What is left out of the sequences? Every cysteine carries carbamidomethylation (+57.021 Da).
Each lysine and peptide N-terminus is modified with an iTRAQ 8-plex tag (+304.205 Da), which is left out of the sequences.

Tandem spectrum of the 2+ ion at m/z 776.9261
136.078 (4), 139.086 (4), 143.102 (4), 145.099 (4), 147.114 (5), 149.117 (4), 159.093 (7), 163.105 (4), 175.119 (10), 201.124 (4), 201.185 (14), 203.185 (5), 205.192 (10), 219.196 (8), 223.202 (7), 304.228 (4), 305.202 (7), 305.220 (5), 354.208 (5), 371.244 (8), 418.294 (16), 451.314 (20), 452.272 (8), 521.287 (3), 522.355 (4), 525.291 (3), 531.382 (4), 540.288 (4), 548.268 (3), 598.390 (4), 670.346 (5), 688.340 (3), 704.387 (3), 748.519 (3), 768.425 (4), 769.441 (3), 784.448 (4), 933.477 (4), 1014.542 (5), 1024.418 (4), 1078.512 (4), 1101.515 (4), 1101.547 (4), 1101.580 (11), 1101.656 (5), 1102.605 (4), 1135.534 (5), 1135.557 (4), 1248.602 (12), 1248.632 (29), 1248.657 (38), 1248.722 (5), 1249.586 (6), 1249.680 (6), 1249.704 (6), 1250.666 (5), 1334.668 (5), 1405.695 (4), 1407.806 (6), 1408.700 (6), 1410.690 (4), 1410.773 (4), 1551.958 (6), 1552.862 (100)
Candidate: FSMVQVWPVR, 90%
Elemental formula: C66[13C]7H113N18[15N]O16S
Theoretical neutral mass: 1551.8539 Da
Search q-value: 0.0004
From protein: V-type proton ATPase catalytic subunit A (ATP6V1A, A0ABI7XGE4)
Protein positions: 204-213
Species: Felis catus
Observed mass: 1551.838 Da
Stretches of unproven order: Q5-W7, P8-V9
Assignments:
136.078 4 n/a
139.086 4 n/a
143.102 4 n/a
145.099 4 n/a
147.114 5 n/a
149.117 4 n/a
159.093 7 imm. W
163.105 4 n/a
175.119 10 y1
201.124 4 n/a
201.185 14 n/a
203.185 5 n/a
205.192 10 n/a
219.196 8 n/a
223.202 7 n/a
304.228 4 n/a
305.202 7 n/a
305.220 5 n/a
354.208 5 y3-NH3
371.244 8 y3
418.294 16 n/a
451.314 20 n/a
452.272 8 b1
521.287 3 n/a
522.355 4 n/a
525.291 3 n/a
531.382 4 n/a
540.288 4 y4-NH3
548.268 3 n/a
598.390 4 n/a
670.346 5 b3
688.340 3 n/a
704.387 3 n/a
748.519 3 n/a
768.425 4 precursor-NH3++
769.441 3 n/a
784.448 4 y6
933.477 4 n/a
1014.542 5 y8
1024.418 4 n/a
1078.512 4 n/a
1101.515 4 n/a
1101.547 4 n/a
1101.580 11 y9
1101.656 5 n/a
1102.605 4 n/a
1135.534 5 n/a
1135.557 4 n/a
1248.602 12 n/a
1248.632 29 n/a
1248.657 38 n/a
1248.722 5 n/a
1249.586 6 n/a
1249.680 6 n/a
1249.704 6 n/a
1250.666 5 n/a
1334.668 5 n/a
1405.695 4 n/a
1407.806 6 n/a
1408.700 6 n/a
1410.690 4 n/a
1410.773 4 n/a
1551.958 6 n/a
1552.862 100 n/a

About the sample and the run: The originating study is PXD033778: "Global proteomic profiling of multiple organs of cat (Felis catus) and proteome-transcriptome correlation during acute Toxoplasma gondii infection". The sample was prepared from Felis catus. Sample conditions: time: 7 days post-infection. For digestion, trypsin was used. Data were collected on TripleTOF 5600.